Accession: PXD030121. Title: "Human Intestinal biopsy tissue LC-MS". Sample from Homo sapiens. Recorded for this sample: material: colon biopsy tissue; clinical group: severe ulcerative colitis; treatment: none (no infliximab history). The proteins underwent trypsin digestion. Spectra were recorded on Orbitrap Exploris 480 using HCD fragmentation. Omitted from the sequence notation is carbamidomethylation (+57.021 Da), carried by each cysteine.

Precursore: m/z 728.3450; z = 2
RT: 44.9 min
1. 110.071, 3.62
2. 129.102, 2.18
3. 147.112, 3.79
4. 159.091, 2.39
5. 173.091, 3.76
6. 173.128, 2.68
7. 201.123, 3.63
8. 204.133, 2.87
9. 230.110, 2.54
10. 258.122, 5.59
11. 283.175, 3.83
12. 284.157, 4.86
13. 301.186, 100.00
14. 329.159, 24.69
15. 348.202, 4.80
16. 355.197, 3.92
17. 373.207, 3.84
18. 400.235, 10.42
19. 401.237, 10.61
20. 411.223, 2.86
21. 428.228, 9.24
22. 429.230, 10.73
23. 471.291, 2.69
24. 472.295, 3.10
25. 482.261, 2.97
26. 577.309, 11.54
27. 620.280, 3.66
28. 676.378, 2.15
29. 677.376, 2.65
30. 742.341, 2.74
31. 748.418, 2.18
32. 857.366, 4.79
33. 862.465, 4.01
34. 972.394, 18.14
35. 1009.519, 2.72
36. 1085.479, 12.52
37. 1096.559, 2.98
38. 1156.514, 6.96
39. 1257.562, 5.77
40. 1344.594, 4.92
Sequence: DSGTSFNAVPLHPN - low
Peak annotations: 110.071 -> imm H; 230.110 -> y2+; 577.309 -> y5+; 676.378 -> y6+